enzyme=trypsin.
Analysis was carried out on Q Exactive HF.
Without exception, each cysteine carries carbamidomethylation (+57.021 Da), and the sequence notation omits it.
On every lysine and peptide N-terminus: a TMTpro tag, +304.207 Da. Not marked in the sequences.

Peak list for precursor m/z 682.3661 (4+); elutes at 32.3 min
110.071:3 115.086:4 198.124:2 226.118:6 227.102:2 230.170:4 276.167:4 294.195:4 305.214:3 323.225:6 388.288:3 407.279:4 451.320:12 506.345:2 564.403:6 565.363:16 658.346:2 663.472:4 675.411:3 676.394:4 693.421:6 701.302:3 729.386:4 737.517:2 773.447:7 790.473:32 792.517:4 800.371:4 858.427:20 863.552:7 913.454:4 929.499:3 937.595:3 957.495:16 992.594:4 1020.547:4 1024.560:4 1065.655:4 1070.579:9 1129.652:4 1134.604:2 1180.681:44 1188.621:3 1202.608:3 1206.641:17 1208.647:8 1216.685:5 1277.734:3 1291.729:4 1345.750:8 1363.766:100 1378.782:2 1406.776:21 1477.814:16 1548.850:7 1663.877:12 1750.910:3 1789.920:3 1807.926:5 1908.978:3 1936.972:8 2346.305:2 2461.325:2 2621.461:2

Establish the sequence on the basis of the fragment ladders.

The neutral mass of the precursor (m/z 682.3661, 4+) is 2725.435 Da.

Reading from the C-terminal end, the y series starts at water plus a proton (19.018):
y1 451.320: +432.302 = K(+304.21)
y2 565.363: +114.043 = N
y3 693.421: +128.058 = Q
y4 790.473: +97.052 = P
Last y ion to whole peptide (MH+): 1935.97 = a stretch that the mass alone does not identify

b series, read from the N-terminus, beginning at a proton (1.007):
b1 737.517: +736.510 = K(+304.21) with the terminal +304.21
b3 937.595: +200.078 = perhaps A + E (order unknown)
b4 1065.655: +128.060 = Q
b5 1180.681: +115.026 = D
b6 1277.734: +97.053 = P
b7 1406.776: +129.042 = E
b8 1477.814: +71.038 = A
b9 1548.850: +71.036 = A
b10 1663.877: +115.027 = D
b11 1750.910: +87.033 = S
b12 1807.926: +57.016 = G
b13 1936.972: +129.046 = E

Reading, N- to C-terminus: K[200.078]QDPEAADSGEPQNK (unresolved stretches are given as masses).

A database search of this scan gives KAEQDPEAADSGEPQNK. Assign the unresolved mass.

200.078 = AE (calculated 200.080)
Total: 2725.434 Da calculated, 2725.435 Da from the precursor.

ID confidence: 99%
Peaks accounted for: 305.214: whole tag, 451.320: y1, 565.363: y2, 675.411: y3-H2O, 676.394: y3-NH3, 693.421: y3, 737.517: b1, 773.447: y4-NH3, 790.473: y4, 937.595: b3, 1065.655: b4, 1180.681: b5, 1277.734: b6, 1378.782: a7, 1406.776: b7, 1477.814: b8, 1548.850: b9, 1663.877: b10, 1750.910: b11, 1789.920: b12-H2O, 1807.926: b12, 1908.978: a13, 1936.972: b13